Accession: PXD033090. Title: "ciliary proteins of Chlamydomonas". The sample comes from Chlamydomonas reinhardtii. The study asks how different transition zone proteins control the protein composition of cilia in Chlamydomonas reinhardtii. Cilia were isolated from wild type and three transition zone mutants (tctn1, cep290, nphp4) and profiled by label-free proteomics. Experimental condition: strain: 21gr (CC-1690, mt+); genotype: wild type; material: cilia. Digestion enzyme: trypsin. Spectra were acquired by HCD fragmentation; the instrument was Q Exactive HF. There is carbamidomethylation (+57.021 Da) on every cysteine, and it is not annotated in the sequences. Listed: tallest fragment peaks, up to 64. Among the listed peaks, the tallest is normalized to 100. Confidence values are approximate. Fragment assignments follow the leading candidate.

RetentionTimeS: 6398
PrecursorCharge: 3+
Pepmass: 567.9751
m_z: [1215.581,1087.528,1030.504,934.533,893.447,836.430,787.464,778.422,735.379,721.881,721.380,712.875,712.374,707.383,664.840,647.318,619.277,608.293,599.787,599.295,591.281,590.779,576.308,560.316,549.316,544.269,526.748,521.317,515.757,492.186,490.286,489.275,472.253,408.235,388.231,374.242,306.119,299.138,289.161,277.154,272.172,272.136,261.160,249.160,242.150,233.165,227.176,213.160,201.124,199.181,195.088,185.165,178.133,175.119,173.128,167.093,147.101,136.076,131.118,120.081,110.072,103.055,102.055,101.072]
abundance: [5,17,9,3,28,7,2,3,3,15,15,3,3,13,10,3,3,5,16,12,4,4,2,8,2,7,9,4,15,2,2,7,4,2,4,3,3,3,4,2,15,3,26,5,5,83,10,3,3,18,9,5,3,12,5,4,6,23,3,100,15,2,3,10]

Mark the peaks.
175.12  y1+
289.16  y2+
388.23  y3+
489.28  y4+
560.32  y5+
707.38  y6+
836.43  y7+
893.45  y8+
1030.50  y9+
515.76  y9++
1087.53  y10+
544.27  y10++
1215.58  y11+
608.29  y11++
664.84  y12++
721.38  y13++
261.16  b2+
374.24  b3+
272.14  y2-NH3+
472.25  y4-NH3+
599.30  y11-H2O++
599.79  y11-NH3++
712.37  y13-H2O++
712.88  y13-NH3++
233.17  a2+
167.09  internal GH-CO
173.13  internal TV-CO
195.09  internal GH
199.18  internal IL-CO
201.12  internal TV
227.18  internal IL
242.15  internal LQ
101.07  imm Q
102.06  imm E
110.07  imm H
120.08  imm F
721.88  y13++ iso1

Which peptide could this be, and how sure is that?
FILLQGHGEFATVNR - 99%

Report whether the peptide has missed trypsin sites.
No.

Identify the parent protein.
Intraflagellar transport protein 25 (IFT25, B8LIX8), residues 114 to 128.